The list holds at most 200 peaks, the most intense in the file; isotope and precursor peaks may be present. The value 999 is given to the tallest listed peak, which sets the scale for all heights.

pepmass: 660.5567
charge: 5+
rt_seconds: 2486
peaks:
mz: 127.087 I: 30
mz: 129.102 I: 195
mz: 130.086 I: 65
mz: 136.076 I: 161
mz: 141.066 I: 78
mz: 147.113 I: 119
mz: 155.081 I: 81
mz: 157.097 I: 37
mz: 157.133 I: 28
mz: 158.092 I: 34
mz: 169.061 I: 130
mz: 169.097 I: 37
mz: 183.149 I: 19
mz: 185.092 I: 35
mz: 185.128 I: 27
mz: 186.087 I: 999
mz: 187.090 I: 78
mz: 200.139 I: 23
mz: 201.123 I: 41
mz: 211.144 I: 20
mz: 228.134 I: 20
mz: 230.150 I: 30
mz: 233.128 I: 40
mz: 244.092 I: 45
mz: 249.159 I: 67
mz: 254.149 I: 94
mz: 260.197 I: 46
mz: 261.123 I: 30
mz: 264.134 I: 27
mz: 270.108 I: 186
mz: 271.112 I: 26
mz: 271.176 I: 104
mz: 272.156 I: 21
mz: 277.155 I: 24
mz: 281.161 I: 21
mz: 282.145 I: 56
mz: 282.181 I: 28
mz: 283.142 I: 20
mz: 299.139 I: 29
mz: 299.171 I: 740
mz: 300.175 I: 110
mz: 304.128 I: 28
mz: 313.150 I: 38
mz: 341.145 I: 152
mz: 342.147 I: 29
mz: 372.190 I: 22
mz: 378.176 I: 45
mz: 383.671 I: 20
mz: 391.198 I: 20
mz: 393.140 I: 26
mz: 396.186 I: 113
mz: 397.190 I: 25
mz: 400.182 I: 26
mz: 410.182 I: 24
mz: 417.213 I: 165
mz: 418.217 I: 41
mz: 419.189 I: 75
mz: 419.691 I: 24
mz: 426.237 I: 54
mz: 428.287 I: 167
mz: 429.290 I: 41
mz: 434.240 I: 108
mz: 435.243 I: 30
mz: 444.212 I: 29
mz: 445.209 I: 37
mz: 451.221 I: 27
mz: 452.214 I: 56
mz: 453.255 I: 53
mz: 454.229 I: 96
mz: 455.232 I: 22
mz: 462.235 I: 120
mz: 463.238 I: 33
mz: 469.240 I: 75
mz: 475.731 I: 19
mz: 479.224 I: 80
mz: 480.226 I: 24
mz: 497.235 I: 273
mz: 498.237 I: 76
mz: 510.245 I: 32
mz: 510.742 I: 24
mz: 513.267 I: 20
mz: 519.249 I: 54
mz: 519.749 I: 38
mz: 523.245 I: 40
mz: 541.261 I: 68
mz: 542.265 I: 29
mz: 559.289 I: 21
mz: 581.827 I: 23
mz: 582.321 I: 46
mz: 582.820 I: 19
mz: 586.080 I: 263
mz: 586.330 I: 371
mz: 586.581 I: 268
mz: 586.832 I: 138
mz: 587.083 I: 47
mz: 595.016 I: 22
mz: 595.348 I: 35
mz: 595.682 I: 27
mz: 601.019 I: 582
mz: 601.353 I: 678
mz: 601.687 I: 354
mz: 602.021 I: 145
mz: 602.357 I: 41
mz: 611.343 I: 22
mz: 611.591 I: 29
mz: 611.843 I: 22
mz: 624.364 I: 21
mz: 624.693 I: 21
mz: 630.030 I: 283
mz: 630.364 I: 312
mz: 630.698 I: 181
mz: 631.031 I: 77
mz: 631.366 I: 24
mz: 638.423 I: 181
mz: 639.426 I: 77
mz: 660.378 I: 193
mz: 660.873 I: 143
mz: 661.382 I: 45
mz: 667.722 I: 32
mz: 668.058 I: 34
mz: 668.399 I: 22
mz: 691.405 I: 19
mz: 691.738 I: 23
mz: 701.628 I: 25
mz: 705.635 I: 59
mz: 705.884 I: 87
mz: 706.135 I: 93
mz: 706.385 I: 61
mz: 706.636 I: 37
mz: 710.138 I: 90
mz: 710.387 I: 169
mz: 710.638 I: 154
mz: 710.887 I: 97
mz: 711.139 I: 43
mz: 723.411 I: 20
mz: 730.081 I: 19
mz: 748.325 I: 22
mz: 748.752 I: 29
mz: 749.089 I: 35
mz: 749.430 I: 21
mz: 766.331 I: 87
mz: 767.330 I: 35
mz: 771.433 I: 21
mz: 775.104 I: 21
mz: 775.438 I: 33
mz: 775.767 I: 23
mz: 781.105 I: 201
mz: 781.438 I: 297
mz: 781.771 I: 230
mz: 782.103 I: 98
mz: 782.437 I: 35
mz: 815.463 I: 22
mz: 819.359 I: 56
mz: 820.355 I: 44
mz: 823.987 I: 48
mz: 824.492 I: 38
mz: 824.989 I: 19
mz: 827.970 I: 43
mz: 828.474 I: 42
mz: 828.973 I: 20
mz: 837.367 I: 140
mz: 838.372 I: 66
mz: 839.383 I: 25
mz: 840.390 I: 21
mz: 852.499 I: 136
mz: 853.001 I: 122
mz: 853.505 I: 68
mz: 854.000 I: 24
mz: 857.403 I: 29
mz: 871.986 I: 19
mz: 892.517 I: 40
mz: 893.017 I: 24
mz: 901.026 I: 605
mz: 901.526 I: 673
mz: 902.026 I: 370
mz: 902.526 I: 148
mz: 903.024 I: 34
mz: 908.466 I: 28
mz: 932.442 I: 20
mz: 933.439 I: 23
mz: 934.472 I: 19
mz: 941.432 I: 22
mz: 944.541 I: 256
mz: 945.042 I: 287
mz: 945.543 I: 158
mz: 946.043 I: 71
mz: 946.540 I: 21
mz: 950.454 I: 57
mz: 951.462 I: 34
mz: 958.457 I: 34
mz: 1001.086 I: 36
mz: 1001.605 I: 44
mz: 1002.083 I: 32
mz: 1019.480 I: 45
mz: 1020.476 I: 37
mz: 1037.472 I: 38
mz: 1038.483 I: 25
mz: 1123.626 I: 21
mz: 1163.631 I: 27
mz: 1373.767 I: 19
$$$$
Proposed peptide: ANLYPPSNTPGDALSPGGGLRPNGQTKPLPALK
Estimated probability: 0.90
PTMs: none; Mass error: +0.0 ppm; Protein: Egl nine homolog 1 (EGLN1, Q9GZT9); Position in protein: 160-192; Taxon: Homo sapiens; Precursor neutral mass: 3297.747 Da; Residues the ladder does not order: A1-N2, P6-T9, G11-D12, G18-K27, P28-L29, P30-A31
Ion assignments: y_1 147.113, y_2 260.197, y_4 428.287, y_6 638.423, y_16++ 823.987, y_17++ 852.499, y_18++ 901.026, y_18+++ 601.019, y_19++ 944.541, y_19+++ 630.030, y_20++ 1001.086, y_20+++ 667.722, y_21+++ 691.405, y_23+++ 748.752, y_24+++ 781.105, b_2 186.087, b_3 299.171, b_4 462.235, b_5 559.289, b_9 958.457, y_1-H2O 129.102, y_1-NH3 130.086, y_18-NH3++ 892.517, b_2-NH3 169.061, b_3-H2O 281.161, b_3-NH3 282.145, b_4-NH3 445.209, b_9-NH3 941.432, a_2 158.092, a_3 271.176, a_4 434.240, internal PG-CO 127.087, internal PG 155.081, internal PS-CO 157.097, internal AL-CO 157.133, internal PA 169.097, internal PL-CO 183.149, internal PS 185.092, internal AL 185.128, internal NL-CO 200.139, internal LS 201.123, internal PL 211.144, internal NL 228.134, internal TK 230.150, internal YP-CO 233.128, internal GDA 244.092, internal LY-CO 249.159, internal YP 261.123, internal PGD 270.108, internal LY 277.155, internal LPA 282.181, internal NTP 313.150, internal PGDA 341.145, internal NLY 391.198, internal PPSN 396.186, internal PSNT 400.182, internal PGDAL 454.229, internal PPSNT 497.235, internal PGDALS 541.261, Y immonium 136.076, b_2 isotope 187.090, internal PGD isotope 271.112, b_3 isotope 300.175, internal PGDA isotope 342.147, internal PPSN isotope 397.190, y_4 isotope 429.290, a_4 isotope 435.243, internal PGDAL isotope 455.232, b_4 isotope 463.238, internal PPSNT isotope 498.237, internal PGDALS isotope 542.265, y_18+++ isotope 601.353, y_18+++ 2nd isotope 601.687, y_18+++ 3rd isotope 602.021, y_19+++ isotope 630.364, y_19+++ 2nd isotope 630.698, y_19+++ 3rd isotope 631.031, y_6 isotope 639.426, y_20+++ isotope 668.058, y_21+++ isotope 691.738, y_23+++ isotope 749.089, y_23+++ 2nd isotope 749.430, y_24+++ isotope 781.438, y_24+++ 2nd isotope 781.771, y_24+++ 3rd isotope 782.103, y_16++ isotope 824.492, y_16++ 2nd isotope 824.989, y_17++ isotope 853.001, y_17++ 2nd isotope 853.505, y_17++ 3rd isotope 854.000, y_18-NH3++ isotope 893.017, y_18++ isotope 901.526, y_18++ 2nd isotope 902.026, y_18++ 3rd isotope 902.526, y_19++ isotope 945.042, y_19++ 2nd isotope 945.543, y_19++ 3rd isotope 946.043

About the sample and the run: The sample derives from Homo sapiens. Sample details: strain: HEK293T; medium: DMEM with 10% fetal calf serum and 2 mM glutamine; method: Q Exactive, HCD, label-free. The proteins were cleaved with trypsin. Precursor fragmentation: HCD.